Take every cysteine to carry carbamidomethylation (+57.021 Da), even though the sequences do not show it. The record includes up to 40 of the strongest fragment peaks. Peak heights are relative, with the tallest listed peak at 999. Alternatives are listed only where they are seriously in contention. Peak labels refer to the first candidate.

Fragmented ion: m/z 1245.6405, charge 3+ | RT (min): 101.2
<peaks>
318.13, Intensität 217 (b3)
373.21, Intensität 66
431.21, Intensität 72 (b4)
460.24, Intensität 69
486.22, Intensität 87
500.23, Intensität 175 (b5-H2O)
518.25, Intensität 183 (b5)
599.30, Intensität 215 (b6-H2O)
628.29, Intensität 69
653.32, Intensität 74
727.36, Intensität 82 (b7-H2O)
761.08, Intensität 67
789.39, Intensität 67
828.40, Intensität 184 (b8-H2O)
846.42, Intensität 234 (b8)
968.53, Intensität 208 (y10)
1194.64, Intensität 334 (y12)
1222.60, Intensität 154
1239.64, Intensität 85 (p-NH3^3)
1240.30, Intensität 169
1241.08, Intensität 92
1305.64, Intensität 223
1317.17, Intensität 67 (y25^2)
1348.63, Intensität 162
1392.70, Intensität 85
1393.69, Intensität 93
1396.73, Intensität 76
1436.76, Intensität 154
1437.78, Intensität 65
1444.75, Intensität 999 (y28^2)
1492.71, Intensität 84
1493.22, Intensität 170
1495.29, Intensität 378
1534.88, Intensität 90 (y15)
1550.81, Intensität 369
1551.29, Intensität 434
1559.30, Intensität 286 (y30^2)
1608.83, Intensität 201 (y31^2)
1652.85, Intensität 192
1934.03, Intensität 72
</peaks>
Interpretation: TTDLSVQTPSADLEVQDGQVDVKLPEGPLPEGASLK via the M+1 peak
Estimated confidence: high, 90%
Monoisotopic mass: 3732.8945 Da | From protein: Protein AHNAK2 (AHNAK2, Q8IVF2) | Location: 720-755 | Neutral mass: 3733.900 Da (M+1 peak)

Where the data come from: The sample is from Homo sapiens. The proteins had been digested by trypsin. MS2 fragmentation method: HCD.